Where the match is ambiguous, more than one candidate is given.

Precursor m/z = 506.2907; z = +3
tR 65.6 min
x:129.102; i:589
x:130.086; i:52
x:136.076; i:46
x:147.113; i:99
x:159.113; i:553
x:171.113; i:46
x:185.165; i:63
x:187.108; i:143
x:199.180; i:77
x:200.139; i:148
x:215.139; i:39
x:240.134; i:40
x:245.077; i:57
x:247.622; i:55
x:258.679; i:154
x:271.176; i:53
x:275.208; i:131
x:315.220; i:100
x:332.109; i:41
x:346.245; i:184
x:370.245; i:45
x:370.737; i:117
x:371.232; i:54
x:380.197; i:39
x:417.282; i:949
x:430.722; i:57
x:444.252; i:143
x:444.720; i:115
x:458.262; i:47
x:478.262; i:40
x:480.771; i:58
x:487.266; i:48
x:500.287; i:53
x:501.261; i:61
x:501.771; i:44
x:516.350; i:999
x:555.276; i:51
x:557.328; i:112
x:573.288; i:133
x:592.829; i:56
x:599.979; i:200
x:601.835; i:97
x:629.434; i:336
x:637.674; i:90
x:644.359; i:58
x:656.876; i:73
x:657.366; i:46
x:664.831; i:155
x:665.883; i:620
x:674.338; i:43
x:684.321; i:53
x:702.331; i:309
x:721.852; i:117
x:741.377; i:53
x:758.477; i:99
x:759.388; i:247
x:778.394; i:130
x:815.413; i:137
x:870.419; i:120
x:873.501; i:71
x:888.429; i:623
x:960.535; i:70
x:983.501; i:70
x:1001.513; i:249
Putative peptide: SVKELSDELVAAKK - 99%
Elemental formula: C66H117N17O23; Intensity explained: 79%; Bonds covered: 11 of 13; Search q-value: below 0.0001; Source protein: Large ribosomal subunit protein uL29 (rpmC, C0CVH8); Residues: 14-27; Taxon: [Clostridium] asparagiforme; Neutral mass: 1515.850 Da
Peak labels:
* 147.113 = y1
* 275.208 = y2
* 346.245 = y3
* 417.282 = y4
* 516.350 = y5
* 258.679 = y5^2+
* 629.434 = y6
* 315.220 = y6^2+
* 758.477 = y7
* 873.501 = y8
* 960.535 = y9
* 480.771 = y9^2+
* 601.835 = y11^2+
* 665.883 = y12^2+
* 187.108 = b2
* 557.328 = b5
* 644.359 = b6
* 759.388 = b7
* 380.197 = b7^2+
* 888.429 = b8
* 444.720 = b8^2+
* 1001.513 = b9
* 501.261 = b9^2+
* 129.102 = y1-18
* 130.086 = y1-17
* 370.737 = y7-18^2+
* 371.232 = y7-17^2+
* 592.829 = y11-18^2+
* 656.876 = y12-18^2+
* 657.366 = y12-17^2+
* 741.377 = b7-18
* 870.419 = b8-18
* 983.501 = b9-18
* 159.113 = a2
* 500.287 = precursor-18^3+
* 171.113 = int(VA)
* 200.139 = int(AK)
* 245.077 = int(DE)
* 271.176 = int(AAK)
* 332.109 = int(SDE)
* 370.245 = int(VAAK)
* 458.262 = int(KELS)

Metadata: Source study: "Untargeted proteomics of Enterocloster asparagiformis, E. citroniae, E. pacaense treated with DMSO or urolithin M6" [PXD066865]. Sample details: material: cell lysate; treatment: vehicle (DMSO); time: 4 h. Digestion: trypsin. Instrument for these spectra: Orbitrap Fusion.